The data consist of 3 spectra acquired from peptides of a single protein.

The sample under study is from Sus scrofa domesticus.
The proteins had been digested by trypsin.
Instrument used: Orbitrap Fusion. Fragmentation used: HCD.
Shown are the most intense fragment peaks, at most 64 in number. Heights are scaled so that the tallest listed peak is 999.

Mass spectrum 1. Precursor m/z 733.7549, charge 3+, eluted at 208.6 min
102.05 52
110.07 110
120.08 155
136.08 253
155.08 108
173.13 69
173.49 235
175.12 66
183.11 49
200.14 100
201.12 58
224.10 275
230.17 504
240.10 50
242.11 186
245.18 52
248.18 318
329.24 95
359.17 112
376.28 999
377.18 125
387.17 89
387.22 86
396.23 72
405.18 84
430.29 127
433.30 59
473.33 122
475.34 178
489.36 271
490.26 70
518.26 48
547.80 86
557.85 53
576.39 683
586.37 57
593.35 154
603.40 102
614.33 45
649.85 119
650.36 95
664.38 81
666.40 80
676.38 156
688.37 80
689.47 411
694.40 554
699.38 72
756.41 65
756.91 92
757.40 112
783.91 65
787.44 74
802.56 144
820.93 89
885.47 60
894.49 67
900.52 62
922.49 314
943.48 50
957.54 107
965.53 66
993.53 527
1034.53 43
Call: [TMT6plex]-VTYTPMAPGSYLISIK[TMT6plex]
Certainty: secure, 99%
Alternative assignments: nothing close
What each peak is: immonium Y (136.08), internal-PG (155.08), internal-IS-CO (173.13), internal-IS-H2O (183.11), internal-IS (201.12), internal-PGS-H2O (224.10), whole tag (230.17), internal-PGS (242.11), y2^2 (245.18), b1 (329.24), y1 (376.28), internal-PGSY (405.18), b2 (430.29), y2 (489.36), internal-PGSYL (518.26), y3 (576.39), b3 (593.35), a4 (666.40), b4-H2O (676.38), y4 (689.47), b4 (694.40), y5 (802.56), a6 (894.49), b6 (922.49), a7 (965.53), b7 (993.53)

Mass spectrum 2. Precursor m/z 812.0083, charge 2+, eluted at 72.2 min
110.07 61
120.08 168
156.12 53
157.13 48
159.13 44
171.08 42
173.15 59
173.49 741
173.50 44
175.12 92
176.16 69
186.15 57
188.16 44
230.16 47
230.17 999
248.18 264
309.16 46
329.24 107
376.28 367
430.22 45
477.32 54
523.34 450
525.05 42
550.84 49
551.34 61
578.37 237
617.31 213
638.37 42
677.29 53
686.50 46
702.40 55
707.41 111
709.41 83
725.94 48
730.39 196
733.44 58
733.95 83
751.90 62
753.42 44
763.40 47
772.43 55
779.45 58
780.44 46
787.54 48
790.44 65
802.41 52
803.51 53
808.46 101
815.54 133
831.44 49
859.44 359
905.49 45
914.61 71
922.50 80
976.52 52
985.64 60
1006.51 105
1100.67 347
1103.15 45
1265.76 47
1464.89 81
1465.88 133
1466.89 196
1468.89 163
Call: [TMT6plex]-VK[TMT6plex]EVADFK[TMT6plex]
Certainty: secure, 99%
Alternative assignments: nothing close
What each peak is: immonium F (120.08), whole tag (230.17), b1 (329.24), y1 (376.28), y2 (523.34), b6^2 (550.84), b6^2+i (551.34), y3 (638.37), b2 (686.50), y4 (709.41), a3 (787.54), b3 (815.54), b4 (914.61), b5 (985.64), b6 (1100.67)

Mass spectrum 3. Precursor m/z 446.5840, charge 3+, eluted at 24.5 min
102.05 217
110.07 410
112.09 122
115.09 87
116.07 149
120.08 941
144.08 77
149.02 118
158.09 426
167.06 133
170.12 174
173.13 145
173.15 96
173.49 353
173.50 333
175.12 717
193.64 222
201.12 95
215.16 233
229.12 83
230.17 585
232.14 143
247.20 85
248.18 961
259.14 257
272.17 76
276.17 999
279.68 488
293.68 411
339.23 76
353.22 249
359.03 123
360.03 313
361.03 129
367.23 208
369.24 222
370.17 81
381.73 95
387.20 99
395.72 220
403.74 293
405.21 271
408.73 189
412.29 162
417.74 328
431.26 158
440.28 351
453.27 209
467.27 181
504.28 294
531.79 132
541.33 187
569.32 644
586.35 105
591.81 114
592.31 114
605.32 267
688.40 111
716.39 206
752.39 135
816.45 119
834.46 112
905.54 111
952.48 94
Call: [TMT6plex]-RAEFTVETR
Certainty: secure, 99%
Alternative assignments: nothing close
What each peak is: immonium E (102.05), immonium R-NH3 (112.09), immonium F (120.08), y1-NH3 (158.09), internal-TV-CO (173.13), y1 (175.12), b1^2 (193.64), internal-TV (201.12), internal-VE (229.12), whole tag (230.17), y2-NH3 (259.14), y2 (276.17), b3^2 (293.68), y3-H2O (387.20), y3 (405.21), b5-H2O^2 (408.73), b5^2 (417.74), b2-NH3 (440.28), b6^2 (467.27), y4 (504.28), b7^2 (531.79), b3-NH3 (569.32), b3 (586.35), y5 (605.32), b4-NH3 (716.39), y6 (752.39), b5-H2O (816.45), b5 (834.46), y8 (952.48)

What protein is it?
Filamin A, alpha (FLNA, A0A0B8RSX6).